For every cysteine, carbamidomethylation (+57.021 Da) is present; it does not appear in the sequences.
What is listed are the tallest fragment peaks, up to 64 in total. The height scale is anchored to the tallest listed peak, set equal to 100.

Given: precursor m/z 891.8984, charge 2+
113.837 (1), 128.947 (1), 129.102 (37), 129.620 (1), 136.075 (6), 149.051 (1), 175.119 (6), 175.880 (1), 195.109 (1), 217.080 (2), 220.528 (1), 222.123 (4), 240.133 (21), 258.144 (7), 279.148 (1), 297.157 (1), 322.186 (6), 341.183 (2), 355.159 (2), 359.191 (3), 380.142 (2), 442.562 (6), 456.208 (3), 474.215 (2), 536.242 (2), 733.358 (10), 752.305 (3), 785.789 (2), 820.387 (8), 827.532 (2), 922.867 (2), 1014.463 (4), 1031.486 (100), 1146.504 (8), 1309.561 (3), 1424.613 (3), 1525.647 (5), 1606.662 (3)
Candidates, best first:
- EKTDYDPNSPANEFR	confident
Modified residues: none
Formula: C76H111N21O29
Calculated mass: 1781.7857 Da
Precursor error: -1.9 ppm
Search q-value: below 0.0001
Precursor neutral mass: 1781.782 Da
Stretches of unproven order: E1-K2, P7-N8, P10-E13
What each peak is: 136.075: Y immonium; 175.119: y1; 217.080: internal TD; 240.133: b2-H2O; 258.144: b2; 322.186: y2; 341.183: b3-H2O; 359.191: b3; 380.142: internal TDY; 456.208: b4-H2O; 474.215: b4; 733.358: y6; 752.305: b6; 820.387: y7; 1014.463: y9-NH3; 1031.486: y9; 1146.504: y10; 1309.561: y11; 1424.613: y12; 1525.647: y13

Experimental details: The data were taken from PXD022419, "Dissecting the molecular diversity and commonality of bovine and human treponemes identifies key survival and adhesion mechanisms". Experimental condition: material: cell pellet. Proteolysis was carried out with trypsin. Instrument for these spectra: Q Exactive.